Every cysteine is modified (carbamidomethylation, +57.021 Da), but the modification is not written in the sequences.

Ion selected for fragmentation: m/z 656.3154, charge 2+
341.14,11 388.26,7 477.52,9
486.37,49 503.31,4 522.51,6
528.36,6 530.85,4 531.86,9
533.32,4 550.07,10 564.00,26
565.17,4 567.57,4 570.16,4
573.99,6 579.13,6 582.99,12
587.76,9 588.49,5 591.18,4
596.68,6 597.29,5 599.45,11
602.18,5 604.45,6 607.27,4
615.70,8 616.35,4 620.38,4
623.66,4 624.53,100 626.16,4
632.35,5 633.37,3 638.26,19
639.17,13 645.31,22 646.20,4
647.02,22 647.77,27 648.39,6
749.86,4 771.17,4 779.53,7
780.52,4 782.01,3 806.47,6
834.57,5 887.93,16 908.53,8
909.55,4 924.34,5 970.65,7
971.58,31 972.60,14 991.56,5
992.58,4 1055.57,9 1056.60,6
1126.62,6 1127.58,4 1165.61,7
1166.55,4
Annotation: 388.26 = y3, 503.31 = y4, 632.35 = y5, 779.53 = y6, 908.53 = y7, 1055.57 = y8, 528.36 = y8^2+, 1126.62 = y9, 564.00 = y9^2+, 599.45 = y10^2+, 533.32 = b5, 924.34 = b8, 1165.61 = b10, 486.37 = y4-17, 780.52 = y6 M+1, 909.55 = y7 M+1, 1056.60 = y8 M+1, 1127.58 = y9 M+1, 1166.55 = b10 M+1
Match: NAAM[+15.9949]EFEDKLK
How sure: almost certain, 99%
Chemical formula: C56H90N14O20S
Calculated mass: 1310.6177 Da
Precursor error: -1.1 ppm
Intensity explained: 27%
Source protein: Translation initiation factor IF-2, chloroplastic (CHLRE_07g341850v5, A0A2K3DKN2)
Location: 706-716
Taxon: Chlamydomonas reinhardtii
Order not fixed by the main ion series: K9-L10

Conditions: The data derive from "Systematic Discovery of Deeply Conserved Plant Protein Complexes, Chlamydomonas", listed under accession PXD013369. Sample organism: Chlamydomonas reinhardtii. Native lysis (liquid N2 grinding, freeze-thaw, NP40 buffer, sonication) or CelLytic PN nuclear extraction; SEC (BioSep-SEC-s4000) or mixed-bed ion exchange (PolyWAX-PolyWAX-PolyCAT); trypsin digestion (SP3 or in solution); C18 desalting; 75 min topspeed CID LC-MS/MS on Orbitrap Fusion or Fusion Lumos. Sample conditions: run type: fraction series; strain: UTEX 2337 (cell wall-less); material: whole cells; extract: nuclear extract (CelLytic PN kit); method: size exclusion fractionation (BioSep-SEC-s4000), Orbitrap Fusion; fraction: 27. The digestion used trypsin. MS2 resolution: low (0.5 m/z tolerance).